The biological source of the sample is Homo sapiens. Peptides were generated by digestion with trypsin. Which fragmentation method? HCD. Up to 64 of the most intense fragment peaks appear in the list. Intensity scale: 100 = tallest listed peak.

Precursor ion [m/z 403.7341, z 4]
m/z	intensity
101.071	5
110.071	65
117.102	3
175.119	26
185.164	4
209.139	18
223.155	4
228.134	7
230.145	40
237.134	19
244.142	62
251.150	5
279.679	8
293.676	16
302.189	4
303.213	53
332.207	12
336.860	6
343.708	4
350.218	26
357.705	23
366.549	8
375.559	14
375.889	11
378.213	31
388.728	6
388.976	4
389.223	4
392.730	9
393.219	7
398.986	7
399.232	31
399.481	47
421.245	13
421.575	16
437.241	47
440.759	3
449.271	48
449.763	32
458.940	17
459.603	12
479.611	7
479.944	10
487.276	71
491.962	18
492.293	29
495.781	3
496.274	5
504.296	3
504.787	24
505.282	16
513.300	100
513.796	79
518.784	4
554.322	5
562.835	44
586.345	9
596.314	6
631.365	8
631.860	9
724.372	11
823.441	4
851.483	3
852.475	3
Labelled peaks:
ion	m/z
y1 +R	175.119
y2 +K	303.213
y6²⁺	393.219
y7²⁺ +L	449.763
y8²⁺ +Q	513.796
y9³⁺ +V	375.889
y10²⁺ +H	631.860
y10³⁺	421.575
y12³⁺ +VL	492.293
b2 +HV	237.134
b3 +L	350.218
b4 +H	487.276
b4²⁺	244.142
b5 +V	586.345
b5²⁺	293.676
b6²⁺ +Q	357.705
b9³⁺ +LNR	366.549
b11³⁺ +PN[Deamidated]	437.241
b12³⁺ +K	479.944
y8-NH3²⁺	505.282
b3-H2O	332.207
a2	209.139
p-H2O⁴⁺	399.232
p-NH3⁴⁺	399.481
int LH-CO	223.155
int VQ	228.134
int LH	251.150
imm(Q)	101.071
imm(H)	110.071
Top candidate: HVLHVQLNRPN[Deamidated]KR
ID confidence: 60%
Other possibilities: HVLHVQLNRPNKR isolated at M+1, 20%; HVLHVQLN[Deamidated]RPNKR, 10%; HVLHVQ[Deamidated]LNRPNKR, 5%
Protein match: Delta(3,5)-Delta(2,4)-dienoyl-CoA isomerase, mitochondrial (ECH1, Q13011); Location: 66-78